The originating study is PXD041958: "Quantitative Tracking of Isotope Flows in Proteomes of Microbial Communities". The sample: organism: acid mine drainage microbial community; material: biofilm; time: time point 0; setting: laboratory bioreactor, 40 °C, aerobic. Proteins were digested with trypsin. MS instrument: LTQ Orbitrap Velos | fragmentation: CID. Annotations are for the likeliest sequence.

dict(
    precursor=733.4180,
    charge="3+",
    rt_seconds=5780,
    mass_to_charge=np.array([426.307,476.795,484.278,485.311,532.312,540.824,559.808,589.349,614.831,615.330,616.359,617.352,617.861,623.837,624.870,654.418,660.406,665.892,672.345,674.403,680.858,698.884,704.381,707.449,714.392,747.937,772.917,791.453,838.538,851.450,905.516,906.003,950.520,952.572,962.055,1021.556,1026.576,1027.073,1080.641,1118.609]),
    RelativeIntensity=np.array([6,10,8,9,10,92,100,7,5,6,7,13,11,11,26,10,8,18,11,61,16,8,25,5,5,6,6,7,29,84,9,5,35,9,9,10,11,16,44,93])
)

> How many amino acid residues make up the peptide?
Residue count: 20.

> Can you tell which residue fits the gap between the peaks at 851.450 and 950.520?
For a gap of 99.070, the match is valine (V), with residue mass 99.068.

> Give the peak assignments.
617.352 [y5]; 704.381 [y6]; 851.450 [y7]; 950.520 [y8]; 1021.556 [y9]; 1118.609 [y10]; 559.808 [y10++]; 623.837 [y11++]; 680.858 [y12++]; 772.917 [y14++]; 426.307 [b4]; 654.418 [b6]; 838.538 [b8]; 476.795 [b9++]; 1080.641 [b10]; 540.824 [b10++]; 589.349 [b11++]; 624.870 [b12++]; 674.403 [b13++]; 747.937 [b14++]; 791.453 [b15++]; 905.516 [b17++]; 962.055 [b18++]; 1026.576 [b19++]; 614.831 [y11-H2O++]; 615.330 [y11-NH3++]; 672.345 [y12-NH3++]; 1027.073 [y19-NH3++]; 707.449 [b7-H2O]; 532.312 [b10-NH3++]; 616.359 [b12-NH3++]; 665.892 [b13-NH3++]

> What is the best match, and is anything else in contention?
1. KILADLALNQPAVFSDLLEK (prob. 0.99)

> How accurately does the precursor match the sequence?
Calculated m/z 733.4192 implies an error of -1.7 ppm.